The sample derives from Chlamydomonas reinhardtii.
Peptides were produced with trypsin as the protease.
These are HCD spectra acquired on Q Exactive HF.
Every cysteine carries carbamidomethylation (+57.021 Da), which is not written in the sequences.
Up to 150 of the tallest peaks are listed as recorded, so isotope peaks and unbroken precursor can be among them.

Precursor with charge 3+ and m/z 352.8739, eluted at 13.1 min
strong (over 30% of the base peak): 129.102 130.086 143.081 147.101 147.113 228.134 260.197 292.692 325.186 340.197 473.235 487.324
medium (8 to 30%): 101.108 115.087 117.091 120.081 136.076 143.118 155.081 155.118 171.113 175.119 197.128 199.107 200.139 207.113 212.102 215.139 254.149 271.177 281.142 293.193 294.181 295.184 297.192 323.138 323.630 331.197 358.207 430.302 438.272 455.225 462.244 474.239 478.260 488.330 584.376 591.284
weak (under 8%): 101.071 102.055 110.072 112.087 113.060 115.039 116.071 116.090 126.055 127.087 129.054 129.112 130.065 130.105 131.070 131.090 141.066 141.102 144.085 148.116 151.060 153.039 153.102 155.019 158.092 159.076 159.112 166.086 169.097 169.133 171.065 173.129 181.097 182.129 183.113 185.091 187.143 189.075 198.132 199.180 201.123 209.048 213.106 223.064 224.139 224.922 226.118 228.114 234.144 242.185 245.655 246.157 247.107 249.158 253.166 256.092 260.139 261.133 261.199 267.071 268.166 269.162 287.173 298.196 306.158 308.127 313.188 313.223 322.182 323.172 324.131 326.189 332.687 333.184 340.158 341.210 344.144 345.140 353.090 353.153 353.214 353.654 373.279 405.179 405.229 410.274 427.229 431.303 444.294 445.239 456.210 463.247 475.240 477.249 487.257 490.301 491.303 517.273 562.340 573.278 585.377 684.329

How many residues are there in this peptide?
Length: 11 residues.

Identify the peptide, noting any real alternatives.
* KAASDPGGLLK	almost certain

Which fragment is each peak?
a1 (101.108) | b3-H2O²⁺ (127.087) | y1-H2O (129.102) | y1-NH3 (130.086) | y1-NH3 isotope (131.090) | y1 (147.113) | y1 isotope (148.116) | b2-H2O (182.129) | b2-NH3 (183.113) | y3²⁺ (187.143) | b2 (200.139) | internal PGG (212.102) | internal PGG isotope (213.106) | b5-H2O²⁺ (228.114) | internal GGL (228.134) | y2-H2O (242.185) | b3-H2O (253.166) | b3-NH3 (254.149) | y2 (260.197) | y2 isotope (261.199) | b3 (271.177) | y6²⁺ (292.692) | y6²⁺ isotope (293.193) | internal PGGL (325.186) | internal PGGL isotope (326.189) | b4-H2O (340.197) | internal AASD (345.140) | b4 (358.207) | y3 (373.279) | y4 (430.302) | y4 isotope (431.303) | internal PGGLL (438.272) | a5 (445.239) | b5-H2O (455.225) | b5-NH3 (456.210) | b5 (473.235) | b5 isotope (474.239) | b5 2nd isotope (475.240) | y5 (487.324) | y5 isotope (488.330) | y6 (584.376) | y6 isotope (585.377) | b8 (684.329)

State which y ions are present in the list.
y1, y2, y3, y4, y5 and y6.

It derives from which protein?
Fungal lipase-type domain-containing protein (CHLRE_09g390615v5, A0A2K3DE56), residues 385 to 395.

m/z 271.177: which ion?
At m/z 271.177: b3, corresponding to the first 3 residues (KAA), charge 1+.

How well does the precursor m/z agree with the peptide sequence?
The calculated m/z is 352.8731, so the error is +2.2 ppm.